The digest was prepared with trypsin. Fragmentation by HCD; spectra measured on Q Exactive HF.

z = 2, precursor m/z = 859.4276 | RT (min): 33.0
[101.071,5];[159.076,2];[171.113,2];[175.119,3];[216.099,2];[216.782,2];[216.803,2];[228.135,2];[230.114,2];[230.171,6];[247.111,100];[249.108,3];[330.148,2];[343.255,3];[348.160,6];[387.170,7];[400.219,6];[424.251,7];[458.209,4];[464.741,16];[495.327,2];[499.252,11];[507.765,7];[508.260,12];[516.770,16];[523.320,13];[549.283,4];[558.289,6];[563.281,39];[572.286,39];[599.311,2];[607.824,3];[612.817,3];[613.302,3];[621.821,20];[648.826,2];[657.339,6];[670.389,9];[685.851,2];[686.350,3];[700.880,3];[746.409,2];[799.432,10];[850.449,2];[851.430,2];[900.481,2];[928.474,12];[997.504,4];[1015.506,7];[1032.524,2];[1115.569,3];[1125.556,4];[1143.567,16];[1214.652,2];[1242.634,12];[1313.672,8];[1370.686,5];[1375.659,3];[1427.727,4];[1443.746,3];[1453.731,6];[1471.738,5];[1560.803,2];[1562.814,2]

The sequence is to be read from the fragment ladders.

The precursor, m/z 859.4276 with charge state 2+, has neutral mass 1716.841 Da.

b ladder, starting at 1.007 for a proton, read from the N-terminus:
b2 424.251: +423.244 = a gap that fits G + H, after taking off the terminal +229.16 (order open)
b3 523.320: +99.069 = V
b4 670.389: +147.069 = F
b5 799.432: +129.043 = E
b6 928.474: +129.042 = E
b7 1015.506: +87.032 = S
b8 1143.567: +128.061 = Q
b9 1242.634: +99.067 = V
b10 1313.672: +71.038 = A
b11 1370.686: +57.014 = G
b12 1471.738: +101.052 = T
Taking water and the last b ion from MH+ leaves 228.10 = a gap that fits D + L/I, or E + V, or M + P, or N + N (order open)

Together the steps give (423.244 Da)VFEESQVAGT(228.10 Da), with each open stretch written as its mass.

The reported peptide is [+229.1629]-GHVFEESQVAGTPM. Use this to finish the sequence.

[+229.1629]-GH accounts for the 423.244 gap (calc. 423.243).
PM accounts for the 228.10 gap (calc. 228.093).
The whole peptide comes to 1716.834 Da, against 1716.841 measured.

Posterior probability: 0.99
Assigned peaks: 101.071 is imm(Q); 159.076 is GT internal; 171.113 is VA internal; 216.099 is SQ internal; 228.135 is QV internal; 230.114 is AGT internal; 230.171 is whole tag; 247.111 is y2; 330.148 is y3-H2O; 348.160 is y3; 387.170 is y4-H2O; 424.251 is b2; 458.209 is y5-H2O; 495.327 is a3; 499.252 is b7-H2O++; 508.260 is b7++; 523.320 is b3; 563.281 is b8-H2O++; 572.286 is b8++; 612.817 is b9-H2O++; 613.302 is b9-NH3++; 621.821 is b9++; 648.826 is b10-NH3++; 657.339 is b10++; 670.389 is b4; 685.851 is b11++; 686.350 is b11++ iso1; 799.432 is b5; 900.481 is a6; 928.474 is b6; 997.504 is b7-H2O; 1015.506 is b7; 1115.569 is a8; 1125.556 is b8-H2O; 1143.567 is b8; 1242.634 is b9; 1313.672 is b10; 1370.686 is b11; 1443.746 is a12; 1453.731 is b12-H2O; 1471.738 is b12